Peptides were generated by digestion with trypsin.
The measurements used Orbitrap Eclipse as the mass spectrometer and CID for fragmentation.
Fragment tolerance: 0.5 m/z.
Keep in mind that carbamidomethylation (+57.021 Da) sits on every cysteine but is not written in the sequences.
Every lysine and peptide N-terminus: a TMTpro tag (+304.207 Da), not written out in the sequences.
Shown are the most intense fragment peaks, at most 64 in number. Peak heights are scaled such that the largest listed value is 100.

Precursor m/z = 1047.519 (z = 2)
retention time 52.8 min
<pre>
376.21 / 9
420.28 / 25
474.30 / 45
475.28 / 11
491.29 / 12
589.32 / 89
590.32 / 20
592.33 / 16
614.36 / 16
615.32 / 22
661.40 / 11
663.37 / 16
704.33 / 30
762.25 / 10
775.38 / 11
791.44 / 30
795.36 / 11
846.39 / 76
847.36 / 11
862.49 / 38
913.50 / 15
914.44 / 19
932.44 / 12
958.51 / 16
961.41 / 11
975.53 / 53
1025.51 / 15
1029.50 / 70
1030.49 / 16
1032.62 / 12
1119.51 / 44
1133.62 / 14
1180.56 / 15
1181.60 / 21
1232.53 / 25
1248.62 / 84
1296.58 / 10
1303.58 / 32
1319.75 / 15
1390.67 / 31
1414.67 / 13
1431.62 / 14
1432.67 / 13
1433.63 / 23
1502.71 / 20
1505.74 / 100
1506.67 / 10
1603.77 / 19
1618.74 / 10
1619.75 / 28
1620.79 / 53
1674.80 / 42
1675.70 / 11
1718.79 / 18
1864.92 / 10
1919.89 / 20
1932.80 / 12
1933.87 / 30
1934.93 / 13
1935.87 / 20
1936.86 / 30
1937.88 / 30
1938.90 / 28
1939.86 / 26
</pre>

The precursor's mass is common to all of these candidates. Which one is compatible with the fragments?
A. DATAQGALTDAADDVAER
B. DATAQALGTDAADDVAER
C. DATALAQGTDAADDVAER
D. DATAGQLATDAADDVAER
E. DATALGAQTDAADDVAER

B. b and y ion matches: 24 for A, 28 for B, 25 for C, 22 for D and 22 for E.

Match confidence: 99%
Peak labels:
b1: 420.28
y4: 474.30
y4 iso1: 475.28
b2: 491.29
y5: 589.32
y5 iso1: 590.32
b3: 592.33
b4: 663.37
y6: 704.33
y7: 775.38
b5: 791.44
y8: 846.39
y8 iso1: 847.36
b6: 862.49
b7-NH3: 958.51
y9: 961.41
b7: 975.53
b8: 1032.62
y11: 1119.51
b9: 1133.62
y12: 1232.53
b10: 1248.62
y13: 1303.58
b11: 1319.75
b12: 1390.67
y14-NH3: 1414.67
y14: 1431.62
y14 iso1: 1432.67
y15: 1502.71
b13: 1505.74
b13 iso1: 1506.67
y16: 1603.77
b14: 1620.79
y17: 1674.80
y17 iso1: 1675.70
b17: 1919.89